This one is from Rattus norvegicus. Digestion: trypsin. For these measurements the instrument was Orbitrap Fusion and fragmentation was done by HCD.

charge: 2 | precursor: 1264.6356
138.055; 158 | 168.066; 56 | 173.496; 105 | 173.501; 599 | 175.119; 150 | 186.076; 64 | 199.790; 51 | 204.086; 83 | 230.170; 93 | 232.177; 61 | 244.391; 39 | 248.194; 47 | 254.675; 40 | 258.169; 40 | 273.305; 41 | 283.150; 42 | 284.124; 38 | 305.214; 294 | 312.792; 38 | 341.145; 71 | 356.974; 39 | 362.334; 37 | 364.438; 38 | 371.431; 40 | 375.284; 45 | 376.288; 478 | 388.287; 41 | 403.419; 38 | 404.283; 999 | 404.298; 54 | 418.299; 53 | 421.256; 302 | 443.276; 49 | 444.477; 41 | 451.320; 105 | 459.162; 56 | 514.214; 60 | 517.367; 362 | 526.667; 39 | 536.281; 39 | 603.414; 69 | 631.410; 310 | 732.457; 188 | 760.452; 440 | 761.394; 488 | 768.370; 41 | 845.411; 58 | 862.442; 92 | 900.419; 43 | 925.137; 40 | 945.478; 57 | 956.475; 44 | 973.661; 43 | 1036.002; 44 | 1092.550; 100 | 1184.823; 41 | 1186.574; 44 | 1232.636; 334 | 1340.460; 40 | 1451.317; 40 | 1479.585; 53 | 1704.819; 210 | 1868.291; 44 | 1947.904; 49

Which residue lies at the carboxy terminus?
Arginine (R)

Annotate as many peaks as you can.
175.12 y1; 421.26 y3; 536.28 y4; 761.39 y6; 862.44 y7; 404.28 b1; 517.37 b2; 631.41 b3; 760.45 b4; 845.41 y7-NH3; 945.48 y8-CH4SO; 1092.55 y9-CH4SO; 1704.82 y15-CH4SO; 1947.90 y17-CH4SO; 376.29 a1; 603.41 a3; 732.46 a4; 1232.64 prec-CH4SO++; 284.12 int(EPG); 341.15 int(NEP); 514.21 int(PGETE); 305.21 tag ion

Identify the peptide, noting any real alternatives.
#1 (+304.21)-VINEPGETEVFM(+15.99)TPQDFVR, firm, 98%

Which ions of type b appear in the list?
b1, b2, b3 and b4.

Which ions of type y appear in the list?
y1, y3, y4, y6 and y7.